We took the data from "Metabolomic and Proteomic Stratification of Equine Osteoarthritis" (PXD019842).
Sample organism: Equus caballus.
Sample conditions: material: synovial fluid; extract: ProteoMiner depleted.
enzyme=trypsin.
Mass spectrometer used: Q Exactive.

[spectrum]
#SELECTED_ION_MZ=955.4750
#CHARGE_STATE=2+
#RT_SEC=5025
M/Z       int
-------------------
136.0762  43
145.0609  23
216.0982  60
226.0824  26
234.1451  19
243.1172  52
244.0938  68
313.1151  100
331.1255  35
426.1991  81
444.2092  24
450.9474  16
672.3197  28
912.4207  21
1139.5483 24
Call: [+57.0215]-DASLLDVVQGYMQQASK
Estimated confidence: toss-up, 40%
Runners-up: something else (toss-up, 60%)
Peak identities: 234.1451 y_2; 912.4207 y_8; 1139.5483 y_10; 244.0938 b_2; 331.1255 b_3; 444.2092 b_4; 672.3197 b_6; 226.0824 b_2-H2O; 313.1151 b_3-H2O; 426.1991 b_4-H2O; 145.0609 a_1; 216.0982 a_2; 136.0762 immonium Y